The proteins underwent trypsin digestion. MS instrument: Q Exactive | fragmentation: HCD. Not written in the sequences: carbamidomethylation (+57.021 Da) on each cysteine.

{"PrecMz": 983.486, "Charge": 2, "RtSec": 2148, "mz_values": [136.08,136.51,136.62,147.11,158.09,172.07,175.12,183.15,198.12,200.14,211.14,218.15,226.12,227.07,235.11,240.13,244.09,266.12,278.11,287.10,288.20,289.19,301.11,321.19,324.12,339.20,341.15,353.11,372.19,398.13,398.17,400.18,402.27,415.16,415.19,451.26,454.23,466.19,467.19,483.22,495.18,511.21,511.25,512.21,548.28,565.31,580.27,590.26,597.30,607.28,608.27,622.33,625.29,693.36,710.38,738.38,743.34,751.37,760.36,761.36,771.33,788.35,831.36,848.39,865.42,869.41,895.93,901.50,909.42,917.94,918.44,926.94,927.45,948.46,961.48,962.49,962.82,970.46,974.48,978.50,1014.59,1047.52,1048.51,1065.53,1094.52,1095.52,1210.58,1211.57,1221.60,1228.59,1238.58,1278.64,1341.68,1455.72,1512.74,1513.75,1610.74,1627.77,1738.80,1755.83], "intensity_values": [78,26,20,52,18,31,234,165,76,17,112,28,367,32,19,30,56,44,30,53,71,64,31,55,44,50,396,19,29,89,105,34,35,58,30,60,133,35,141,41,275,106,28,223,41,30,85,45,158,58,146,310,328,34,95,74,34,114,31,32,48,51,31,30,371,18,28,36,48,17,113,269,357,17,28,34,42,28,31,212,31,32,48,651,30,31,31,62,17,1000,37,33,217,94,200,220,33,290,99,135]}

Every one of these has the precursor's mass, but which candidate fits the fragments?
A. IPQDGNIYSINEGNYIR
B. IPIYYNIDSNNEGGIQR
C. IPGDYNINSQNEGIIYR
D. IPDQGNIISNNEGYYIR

Selected: A, IPQDGNIYSINEGNYIR. Number of matched b and y ions: 22 for A, 5 for B, 6 for C and 14 for D.

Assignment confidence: secure, 99%
Fragment annotation:
- y1, 175.12
- y2, 288.20
- y3, 451.26
- y4, 565.31
- y5, 622.33
- y6, 751.37
- y7, 865.42
- y8, 978.50
- y9, 1065.53
- y10, 1228.59
- y11, 1341.68
- y12, 1455.72
- y13, 1512.74
- y14, 1627.77
- y15, 1755.83
- y16 2+, 926.94
- b2, 211.14
- b3, 339.20
- b4, 454.23
- b5, 511.25
- b6, 625.29
- b7, 738.38
- y1-NH3, 158.09
- y4-NH3, 548.28
- y7-NH3, 848.39
- y8-NH3, 961.48
- y9-H2O, 1047.52
- y9-NH3, 1048.51
- y10-H2O, 1210.58
- y10-NH3, 1211.57
- y14-NH3, 1610.74
- y15-NH3, 1738.80
- y15-H2O 2+, 869.41
- y16-H2O 2+, 917.94
- y16-NH3 2+, 918.44
- b3-H2O, 321.19
- b6-H2O, 607.28
- b6-NH3, 608.27
- b9-H2O, 970.46
- a2, 183.15
- a6, 597.30
- a7, 710.38
- parent-H2O 2+, 974.48
- internal GN, 172.07
- internal PQ-CO, 198.12
- internal PQ, 226.12
- internal QD, 244.09
- internal NY, 278.11
- internal DGN, 287.10
- internal QDG, 301.11
- internal PQD, 341.15
- internal PQDG, 398.17
- internal DGNI, 400.18
- internal QDGN, 415.16
- internal PQDGN, 512.21
- imm Y, 136.08
- y16 2+ 13C, 927.45
- y13 13C, 1513.75